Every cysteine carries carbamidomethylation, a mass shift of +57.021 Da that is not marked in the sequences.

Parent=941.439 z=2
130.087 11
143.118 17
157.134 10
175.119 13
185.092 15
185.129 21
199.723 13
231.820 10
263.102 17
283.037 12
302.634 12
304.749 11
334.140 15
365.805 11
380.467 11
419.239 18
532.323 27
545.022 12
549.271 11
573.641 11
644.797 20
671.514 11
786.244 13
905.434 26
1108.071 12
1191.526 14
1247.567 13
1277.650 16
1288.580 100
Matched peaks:
175.119: y_1
419.239: y_3
532.323: y_4
905.434: y_7
1191.526: y_10
1288.580: y_11
644.797: y_11^2+
185.129: b_2
157.134: a_2
263.102: FD internal
Best match: ALFDFPGNDEEDLPFR
Probability correct: 0.90
Not ruled out: -
Mods: none
Intensity explained: 53%
Bonds covered: 7 of 15
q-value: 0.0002
Taxon: Sparus aurata
Precursor neutral mass: 1880.863 Da
Order not shown by the fragments: A1-L2, F3-F5, G7-D9, E10-D12, P14-F15

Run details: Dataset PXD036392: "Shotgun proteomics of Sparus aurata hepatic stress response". Sample source (organism): Sparus aurata. Label-free shotgun proteomics of gilthead seabream liver to characterise the hepatic stress response. Three separate trials (overcrowding, repeated net handling with air exposure, and hypoxia) each compared a control group with a challenged group in triplicate tanks, with two fish sampled per tank. Protease used: trypsin. The mass spectrometer used for acquisition was Q Exactive.